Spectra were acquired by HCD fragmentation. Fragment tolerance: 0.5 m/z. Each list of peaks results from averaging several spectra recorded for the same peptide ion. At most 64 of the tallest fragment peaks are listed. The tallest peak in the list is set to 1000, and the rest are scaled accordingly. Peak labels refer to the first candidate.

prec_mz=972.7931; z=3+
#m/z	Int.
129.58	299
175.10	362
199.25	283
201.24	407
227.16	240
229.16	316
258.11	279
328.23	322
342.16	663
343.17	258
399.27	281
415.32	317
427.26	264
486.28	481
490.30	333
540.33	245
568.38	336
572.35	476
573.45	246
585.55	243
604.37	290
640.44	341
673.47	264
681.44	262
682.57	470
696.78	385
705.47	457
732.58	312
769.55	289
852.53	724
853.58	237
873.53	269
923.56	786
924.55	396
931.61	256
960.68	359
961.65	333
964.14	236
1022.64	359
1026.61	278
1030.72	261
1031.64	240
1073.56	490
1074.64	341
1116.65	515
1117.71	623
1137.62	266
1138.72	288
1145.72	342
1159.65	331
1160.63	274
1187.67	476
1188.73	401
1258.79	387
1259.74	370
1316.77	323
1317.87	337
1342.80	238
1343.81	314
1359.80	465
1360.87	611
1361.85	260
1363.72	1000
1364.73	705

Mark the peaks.
y12 at 1363.72; y8 at 923.56; y7 at 852.53; y12 iso1 at 1364.73; b4 at 342.16; y12^2 at 682.57; y6 at 705.47; y8 iso1 at 924.55; y1 at 175.10; y9 at 1022.64; b6-NH3 at 568.38; y4 at 490.30; y24^2 at 1316.77; y5 at 604.37; b8 at 769.55; b5 at 399.27; b10 at 1026.61; y10 at 1137.62; b7-NH3 at 681.44; y7 iso1 at 853.58

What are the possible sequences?
#1 QVGGGWLAQEPDDVTPEDVAFTNVSER, 99%

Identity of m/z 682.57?
That's y12^2 at m/z 682.57, in other words the last 12 residues (PEDVAFTNVSER), charge 2+.

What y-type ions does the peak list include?
y1, y4, y5, y6, y7, y8, y9, y10, y12 and y24.

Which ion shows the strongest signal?
What appears at m/z 1363.72 is y12, namely the last 12 residues (PEDVAFTNVSER), charge 1+.

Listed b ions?
b4, b5, b8 and b10.